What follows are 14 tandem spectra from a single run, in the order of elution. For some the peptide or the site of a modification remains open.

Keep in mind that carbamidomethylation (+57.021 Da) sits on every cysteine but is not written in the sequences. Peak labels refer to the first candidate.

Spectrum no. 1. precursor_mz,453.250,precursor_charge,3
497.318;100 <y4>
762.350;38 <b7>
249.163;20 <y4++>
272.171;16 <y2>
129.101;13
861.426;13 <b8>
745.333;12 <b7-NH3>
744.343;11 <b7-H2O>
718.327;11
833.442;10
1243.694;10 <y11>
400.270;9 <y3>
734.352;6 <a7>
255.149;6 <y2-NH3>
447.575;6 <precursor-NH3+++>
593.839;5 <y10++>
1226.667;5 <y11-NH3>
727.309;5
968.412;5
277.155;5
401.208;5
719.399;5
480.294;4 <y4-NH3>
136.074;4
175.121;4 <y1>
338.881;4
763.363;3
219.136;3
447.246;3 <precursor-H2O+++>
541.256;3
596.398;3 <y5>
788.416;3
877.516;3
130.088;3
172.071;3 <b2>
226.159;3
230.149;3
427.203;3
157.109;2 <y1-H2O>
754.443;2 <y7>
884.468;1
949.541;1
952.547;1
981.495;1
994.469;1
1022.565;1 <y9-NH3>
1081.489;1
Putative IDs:
#1 NGFREGTVPKPR | 0.99
Formula: C59H96N20O17
Intensity explained: 73%
Precursor neutral mass: 1356.728 Da

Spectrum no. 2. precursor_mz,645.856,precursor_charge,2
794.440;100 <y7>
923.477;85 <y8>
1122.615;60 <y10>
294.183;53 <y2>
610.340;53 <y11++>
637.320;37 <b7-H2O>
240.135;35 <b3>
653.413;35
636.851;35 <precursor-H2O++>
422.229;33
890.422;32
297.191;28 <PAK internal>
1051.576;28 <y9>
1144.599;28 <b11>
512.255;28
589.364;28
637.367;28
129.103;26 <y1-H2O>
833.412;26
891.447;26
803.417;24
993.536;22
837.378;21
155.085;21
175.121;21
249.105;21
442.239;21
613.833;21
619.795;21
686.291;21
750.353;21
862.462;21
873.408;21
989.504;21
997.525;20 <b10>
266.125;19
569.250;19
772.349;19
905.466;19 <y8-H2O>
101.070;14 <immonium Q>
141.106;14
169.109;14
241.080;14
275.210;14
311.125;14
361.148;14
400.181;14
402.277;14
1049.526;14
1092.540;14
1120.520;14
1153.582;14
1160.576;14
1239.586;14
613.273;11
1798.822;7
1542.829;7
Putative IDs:
#1 APAKEGTITQFK | 0.99
Formula: C58H95N15O18
Intensity explained: 43%
Precursor neutral mass: 1289.697 Da

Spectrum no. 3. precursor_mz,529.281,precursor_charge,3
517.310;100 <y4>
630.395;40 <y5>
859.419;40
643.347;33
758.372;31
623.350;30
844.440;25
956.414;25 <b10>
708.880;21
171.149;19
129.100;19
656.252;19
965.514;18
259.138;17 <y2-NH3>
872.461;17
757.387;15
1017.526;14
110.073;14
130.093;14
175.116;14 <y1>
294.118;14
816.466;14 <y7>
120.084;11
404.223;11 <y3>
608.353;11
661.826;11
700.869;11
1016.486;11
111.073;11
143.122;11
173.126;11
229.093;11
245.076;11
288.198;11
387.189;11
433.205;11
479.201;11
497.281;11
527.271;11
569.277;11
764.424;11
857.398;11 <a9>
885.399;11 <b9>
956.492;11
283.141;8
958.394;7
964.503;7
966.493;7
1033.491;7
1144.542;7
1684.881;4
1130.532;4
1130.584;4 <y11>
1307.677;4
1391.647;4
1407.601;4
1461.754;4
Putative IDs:
#1 TKPEAGGEDAILQTR | 0.90
Formula: C66H112N20O25
Intensity explained: 29%
Precursor neutral mass: 1584.821 Da

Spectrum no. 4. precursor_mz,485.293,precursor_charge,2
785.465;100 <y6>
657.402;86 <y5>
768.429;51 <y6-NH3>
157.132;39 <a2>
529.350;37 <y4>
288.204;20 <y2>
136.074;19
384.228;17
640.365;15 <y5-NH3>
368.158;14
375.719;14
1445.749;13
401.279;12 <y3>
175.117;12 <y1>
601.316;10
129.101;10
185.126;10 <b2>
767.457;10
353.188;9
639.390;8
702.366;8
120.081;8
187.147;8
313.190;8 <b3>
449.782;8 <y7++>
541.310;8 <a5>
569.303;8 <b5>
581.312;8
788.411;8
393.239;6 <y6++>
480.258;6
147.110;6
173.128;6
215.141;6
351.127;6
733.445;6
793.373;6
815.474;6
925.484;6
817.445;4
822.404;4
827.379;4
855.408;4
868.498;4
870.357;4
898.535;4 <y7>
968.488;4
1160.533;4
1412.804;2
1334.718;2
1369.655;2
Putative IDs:
#1 ALQQQLLR | 0.99
Formula: C42H76N14O12
Intensity explained: 63%
Precursor neutral mass: 968.571 Da

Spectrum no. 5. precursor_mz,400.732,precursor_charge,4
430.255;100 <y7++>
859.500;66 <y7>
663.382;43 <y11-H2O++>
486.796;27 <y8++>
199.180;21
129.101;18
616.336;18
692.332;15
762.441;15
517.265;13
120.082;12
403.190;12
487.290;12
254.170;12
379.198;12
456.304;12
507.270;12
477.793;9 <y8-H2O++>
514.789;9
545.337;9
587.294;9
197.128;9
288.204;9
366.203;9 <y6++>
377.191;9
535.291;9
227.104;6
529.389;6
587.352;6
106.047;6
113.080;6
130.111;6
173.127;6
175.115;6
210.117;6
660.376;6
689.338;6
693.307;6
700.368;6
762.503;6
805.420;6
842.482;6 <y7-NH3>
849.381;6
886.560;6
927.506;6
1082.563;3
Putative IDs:
#1 KQLEELKEQLVSR | 0.50
#2 RPAQRLFDAEKIR | 0.05
#3 none of these | 0.45
Another sequence also explains some of the peaks.
Precursor neutral mass: 1598.899 Da

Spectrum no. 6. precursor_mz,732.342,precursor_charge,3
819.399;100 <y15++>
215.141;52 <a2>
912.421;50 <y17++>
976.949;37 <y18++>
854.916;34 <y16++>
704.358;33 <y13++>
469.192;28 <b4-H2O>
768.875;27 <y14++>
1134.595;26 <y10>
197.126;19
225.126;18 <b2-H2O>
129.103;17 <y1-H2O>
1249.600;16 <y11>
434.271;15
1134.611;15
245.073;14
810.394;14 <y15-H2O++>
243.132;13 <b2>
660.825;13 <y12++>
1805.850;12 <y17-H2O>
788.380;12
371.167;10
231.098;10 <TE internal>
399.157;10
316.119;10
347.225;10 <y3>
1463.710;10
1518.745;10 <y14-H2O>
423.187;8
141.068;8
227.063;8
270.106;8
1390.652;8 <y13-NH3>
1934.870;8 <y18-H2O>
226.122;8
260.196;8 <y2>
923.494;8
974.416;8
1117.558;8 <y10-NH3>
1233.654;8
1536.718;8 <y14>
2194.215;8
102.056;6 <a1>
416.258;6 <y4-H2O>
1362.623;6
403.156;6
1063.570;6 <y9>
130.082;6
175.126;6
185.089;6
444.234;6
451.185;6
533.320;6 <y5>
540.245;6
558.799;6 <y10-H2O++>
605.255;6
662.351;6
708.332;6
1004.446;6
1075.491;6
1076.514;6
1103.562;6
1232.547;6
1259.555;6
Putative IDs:
#1 ELEDATESADAMNREVSSLK | 0.99
Formula: C88H147N25O38S
Intensity explained: 67%
Precursor neutral mass: 2194.004 Da

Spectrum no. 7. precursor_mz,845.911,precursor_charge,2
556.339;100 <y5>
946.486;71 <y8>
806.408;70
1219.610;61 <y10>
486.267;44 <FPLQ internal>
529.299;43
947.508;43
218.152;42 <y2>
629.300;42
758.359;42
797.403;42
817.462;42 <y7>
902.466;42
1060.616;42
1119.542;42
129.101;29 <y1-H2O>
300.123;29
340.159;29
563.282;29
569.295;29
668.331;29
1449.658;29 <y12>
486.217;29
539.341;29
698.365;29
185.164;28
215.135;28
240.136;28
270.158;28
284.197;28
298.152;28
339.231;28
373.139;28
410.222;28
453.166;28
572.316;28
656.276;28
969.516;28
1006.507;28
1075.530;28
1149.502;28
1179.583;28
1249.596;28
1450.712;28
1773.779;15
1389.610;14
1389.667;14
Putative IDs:
#1 AAVDDCIENFPLQAK | 0.90
Formula: C73H115N19O25S
Intensity explained: 26%
Precursor neutral mass: 1689.807 Da

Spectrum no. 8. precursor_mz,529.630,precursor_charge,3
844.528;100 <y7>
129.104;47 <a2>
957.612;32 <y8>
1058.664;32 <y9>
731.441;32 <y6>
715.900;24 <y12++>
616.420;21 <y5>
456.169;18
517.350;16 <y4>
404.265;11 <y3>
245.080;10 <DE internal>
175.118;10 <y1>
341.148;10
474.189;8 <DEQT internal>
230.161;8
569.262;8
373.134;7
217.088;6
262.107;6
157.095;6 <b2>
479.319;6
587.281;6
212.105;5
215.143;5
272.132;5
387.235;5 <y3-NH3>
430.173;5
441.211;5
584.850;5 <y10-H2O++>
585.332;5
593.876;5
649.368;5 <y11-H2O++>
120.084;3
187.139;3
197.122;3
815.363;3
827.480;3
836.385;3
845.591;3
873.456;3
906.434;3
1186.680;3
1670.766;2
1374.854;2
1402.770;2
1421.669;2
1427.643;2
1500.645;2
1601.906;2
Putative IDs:
#1 GVDEQTIIDVLTKR | 0.99
Formula: C68H119N19O24
Intensity explained: 71%
Source protein: Annexin (LOC109062666, A0A8C1P2F6)
Precursor neutral mass: 1585.868 Da

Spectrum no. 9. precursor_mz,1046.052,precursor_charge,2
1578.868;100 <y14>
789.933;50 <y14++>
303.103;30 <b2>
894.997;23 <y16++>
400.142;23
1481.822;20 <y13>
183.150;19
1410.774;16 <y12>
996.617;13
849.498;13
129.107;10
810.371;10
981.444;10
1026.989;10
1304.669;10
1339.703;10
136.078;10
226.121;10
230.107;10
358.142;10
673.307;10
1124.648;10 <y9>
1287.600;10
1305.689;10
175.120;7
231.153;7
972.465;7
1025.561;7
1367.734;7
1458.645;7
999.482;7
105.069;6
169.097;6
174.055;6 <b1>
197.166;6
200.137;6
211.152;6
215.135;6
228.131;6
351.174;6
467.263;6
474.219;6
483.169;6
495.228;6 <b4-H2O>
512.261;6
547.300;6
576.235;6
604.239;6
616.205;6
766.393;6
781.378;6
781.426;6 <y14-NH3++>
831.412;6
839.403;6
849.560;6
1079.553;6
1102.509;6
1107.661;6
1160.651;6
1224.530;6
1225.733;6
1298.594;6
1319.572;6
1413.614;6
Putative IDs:
#1 (ac)-MEPLPAANTQFSLNLFKK | 0.90
Formula: C96H151N23O27S
Intensity explained: 38%
Precursor neutral mass: 2090.089 Da

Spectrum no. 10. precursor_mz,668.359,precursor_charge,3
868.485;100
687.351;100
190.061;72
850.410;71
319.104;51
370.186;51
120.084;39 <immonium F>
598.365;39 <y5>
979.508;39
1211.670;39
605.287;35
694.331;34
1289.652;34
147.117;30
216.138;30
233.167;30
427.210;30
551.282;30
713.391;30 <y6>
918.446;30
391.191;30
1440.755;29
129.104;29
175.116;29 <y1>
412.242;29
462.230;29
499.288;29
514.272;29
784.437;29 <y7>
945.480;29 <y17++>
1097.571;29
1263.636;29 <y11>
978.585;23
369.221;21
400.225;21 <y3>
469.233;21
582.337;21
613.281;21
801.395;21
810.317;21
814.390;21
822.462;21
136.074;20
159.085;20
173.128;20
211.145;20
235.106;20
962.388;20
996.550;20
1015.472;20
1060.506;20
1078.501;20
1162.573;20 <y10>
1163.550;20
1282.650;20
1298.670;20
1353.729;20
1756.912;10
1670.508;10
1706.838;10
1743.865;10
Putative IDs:
#1 LTAIDILTFCAADVVPQR | 0.90
Formula: C89H147N23O27S
Intensity explained: 15%
Precursor neutral mass: 2002.055 Da

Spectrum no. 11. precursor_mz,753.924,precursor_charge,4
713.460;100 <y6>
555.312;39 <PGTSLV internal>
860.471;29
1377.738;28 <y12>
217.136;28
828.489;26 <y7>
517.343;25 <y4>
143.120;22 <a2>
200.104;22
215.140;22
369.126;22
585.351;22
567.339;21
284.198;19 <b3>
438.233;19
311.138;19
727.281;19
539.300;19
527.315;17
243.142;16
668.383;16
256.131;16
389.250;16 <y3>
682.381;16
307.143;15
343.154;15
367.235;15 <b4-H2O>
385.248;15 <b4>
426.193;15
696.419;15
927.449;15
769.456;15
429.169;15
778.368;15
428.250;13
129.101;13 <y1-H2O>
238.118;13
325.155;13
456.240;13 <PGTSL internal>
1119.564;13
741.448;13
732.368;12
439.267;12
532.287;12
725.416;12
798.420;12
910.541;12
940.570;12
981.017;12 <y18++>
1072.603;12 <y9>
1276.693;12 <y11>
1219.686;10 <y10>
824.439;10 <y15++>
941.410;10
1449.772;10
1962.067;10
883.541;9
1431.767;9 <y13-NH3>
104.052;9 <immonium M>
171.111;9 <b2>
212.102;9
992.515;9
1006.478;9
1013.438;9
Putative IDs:
#1 GLLTPGTSLVLLEAQAATGFMIDPVKNKK | 0.90
Formula: C136H230N34O40S
Intensity explained: 38%
Precursor neutral mass: 3011.667 Da

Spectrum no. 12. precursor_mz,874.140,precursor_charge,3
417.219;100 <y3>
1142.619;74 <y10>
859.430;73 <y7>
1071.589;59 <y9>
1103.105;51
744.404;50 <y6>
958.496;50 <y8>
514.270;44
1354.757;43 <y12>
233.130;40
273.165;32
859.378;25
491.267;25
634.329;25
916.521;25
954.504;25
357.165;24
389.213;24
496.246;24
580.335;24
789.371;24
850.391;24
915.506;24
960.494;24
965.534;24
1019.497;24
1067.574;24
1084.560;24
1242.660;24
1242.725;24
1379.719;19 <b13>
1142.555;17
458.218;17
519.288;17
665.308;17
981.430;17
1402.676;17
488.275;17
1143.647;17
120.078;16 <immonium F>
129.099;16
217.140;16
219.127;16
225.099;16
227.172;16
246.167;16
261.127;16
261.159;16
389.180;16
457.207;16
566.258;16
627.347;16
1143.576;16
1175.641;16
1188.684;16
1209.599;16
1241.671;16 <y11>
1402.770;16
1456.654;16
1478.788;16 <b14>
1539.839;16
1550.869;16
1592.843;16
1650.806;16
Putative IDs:
#1 VAFVAFGPYEGKLVAIVDVIDQNR | 0.90
Formula: C122H190N30O34
Intensity explained: 31%
Precursor neutral mass: 2619.398 Da

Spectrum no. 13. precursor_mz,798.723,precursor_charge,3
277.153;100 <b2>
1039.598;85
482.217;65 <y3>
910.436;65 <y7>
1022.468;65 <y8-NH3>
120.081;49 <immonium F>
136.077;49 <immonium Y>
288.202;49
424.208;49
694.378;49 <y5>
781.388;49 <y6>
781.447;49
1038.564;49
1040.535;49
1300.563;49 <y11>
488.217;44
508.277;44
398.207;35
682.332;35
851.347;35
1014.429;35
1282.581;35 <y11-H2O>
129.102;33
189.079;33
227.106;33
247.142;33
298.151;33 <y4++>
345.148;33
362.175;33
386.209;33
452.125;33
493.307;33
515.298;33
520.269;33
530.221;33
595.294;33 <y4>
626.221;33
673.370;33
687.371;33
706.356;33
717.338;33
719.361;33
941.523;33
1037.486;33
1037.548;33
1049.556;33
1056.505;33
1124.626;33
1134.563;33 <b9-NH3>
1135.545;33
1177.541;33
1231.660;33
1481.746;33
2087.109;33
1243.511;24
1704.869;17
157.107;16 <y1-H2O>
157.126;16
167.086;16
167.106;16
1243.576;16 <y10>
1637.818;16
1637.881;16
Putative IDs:
#1 LYLWQYNLGFGEESVLFCR | 0.90
Formula: C113H160N26O30S
Intensity explained: 30%
Precursor neutral mass: 2393.147 Da

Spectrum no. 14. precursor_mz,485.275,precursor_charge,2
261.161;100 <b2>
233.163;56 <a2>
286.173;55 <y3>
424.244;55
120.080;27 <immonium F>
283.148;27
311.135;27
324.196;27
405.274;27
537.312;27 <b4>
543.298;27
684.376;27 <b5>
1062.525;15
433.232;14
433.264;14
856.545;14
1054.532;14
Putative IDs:
#1 LFYLFPGL | 0.90
Formula: C52H72N8O10
Intensity explained: 53%
Precursor neutral mass: 968.535 Da

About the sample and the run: The sample was prepared from Cyprinus carpio. Mucus solubilized in urea/thiourea/CHAPS lysis buffer, sonicated; 1D SDS-PAGE, silver staining, in-gel trypsin digestion; nano-LC on a 25 cm PepMap C18 column, TripleTOF 5600+ with IDA library runs and SWATH quantification. The sample: material: skin mucus; treatment: Ichthyophthirius multifiliis exposure by cohabitation; time: 9 days post-exposure; group: exposed 9 days. Peptides were generated by digestion with trypsin. MS/MS acquired on TripleTOF 5600.